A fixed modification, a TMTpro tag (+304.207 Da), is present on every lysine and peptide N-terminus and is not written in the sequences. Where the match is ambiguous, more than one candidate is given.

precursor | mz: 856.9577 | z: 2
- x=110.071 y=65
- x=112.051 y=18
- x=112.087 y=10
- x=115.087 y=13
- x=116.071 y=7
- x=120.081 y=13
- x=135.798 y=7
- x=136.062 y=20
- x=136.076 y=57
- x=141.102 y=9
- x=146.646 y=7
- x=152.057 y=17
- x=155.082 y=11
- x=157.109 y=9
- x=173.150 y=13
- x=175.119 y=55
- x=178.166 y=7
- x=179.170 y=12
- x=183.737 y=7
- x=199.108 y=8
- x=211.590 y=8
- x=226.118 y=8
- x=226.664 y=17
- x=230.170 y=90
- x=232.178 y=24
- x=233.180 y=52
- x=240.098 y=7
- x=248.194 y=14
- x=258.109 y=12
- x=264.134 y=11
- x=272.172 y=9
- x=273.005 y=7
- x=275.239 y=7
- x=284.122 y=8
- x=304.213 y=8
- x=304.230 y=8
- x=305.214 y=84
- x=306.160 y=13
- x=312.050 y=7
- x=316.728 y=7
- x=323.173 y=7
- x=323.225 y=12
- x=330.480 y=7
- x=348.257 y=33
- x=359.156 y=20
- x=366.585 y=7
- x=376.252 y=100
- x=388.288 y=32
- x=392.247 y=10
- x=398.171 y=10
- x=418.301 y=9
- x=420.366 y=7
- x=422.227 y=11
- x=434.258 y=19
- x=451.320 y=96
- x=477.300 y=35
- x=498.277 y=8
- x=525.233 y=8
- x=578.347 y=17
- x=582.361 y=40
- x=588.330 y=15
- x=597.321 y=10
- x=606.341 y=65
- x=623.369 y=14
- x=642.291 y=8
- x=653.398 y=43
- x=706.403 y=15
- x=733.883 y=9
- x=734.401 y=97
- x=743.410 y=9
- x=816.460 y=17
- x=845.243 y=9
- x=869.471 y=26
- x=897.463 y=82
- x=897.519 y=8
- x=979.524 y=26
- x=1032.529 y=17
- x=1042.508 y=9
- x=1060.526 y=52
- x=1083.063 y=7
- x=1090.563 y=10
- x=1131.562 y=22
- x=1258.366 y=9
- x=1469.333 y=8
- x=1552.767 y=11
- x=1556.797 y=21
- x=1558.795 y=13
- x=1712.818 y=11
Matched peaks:
| m/z | ion |
|---|---|
| 136.076 | Imm-Y |
| 240.098 | EQ-H2O internal |
| 258.109 | EQ internal |
| 305.214 | intact tag |
| 348.257 | a1+ |
| 359.156 | TEQ internal |
| 376.252 | b1+ |
| 398.171 | YYA internal |
| 451.320 | y1+ |
| 477.300 | b2+ |
| 578.347 | a3+ |
| 582.361 | y2+ |
| 588.330 | b3-H2O+ |
| 606.341 | b3+ |
| 653.398 | y3+ |
| 706.403 | a4+ |
| 734.401 | b4+ |
| 816.460 | y4+ |
| 869.471 | a5+ |
| 897.463 | b5+ |
| 979.524 | y5+ |
| 1032.529 | a6+ |
| 1042.508 | b6-H2O+ |
| 1060.526 | b6+ |
| 1090.563 | y6-NH3+ |
| 1131.562 | b7+ |
Assignment: ATEQYYAMK (99%)
Mods: only the fixed ones
Formula: C65[13C]14H123N13[15N]4O22S
Calculated monoisotopic mass: 1711.9100 Da
Precursor mass error: -5.4 ppm
Cleavages seen: 8 of 8
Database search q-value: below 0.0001
Source protein: cAMP-dependent protein kinase catalytic subunit beta (PRKACB, P22694)
Location: 65-73
Taxon: Homo sapiens
Neutral mass: 1711.901 Da
Order not fixed by the main ion series: none

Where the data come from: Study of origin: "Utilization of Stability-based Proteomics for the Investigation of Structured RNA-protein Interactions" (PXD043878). Biological source: Homo sapiens. Recorded for this sample: strain: LNCaP; material: nuclear lysate. The proteins underwent trypsin digestion. Instrument: Orbitrap Exploris 480; fragmentation: HCD.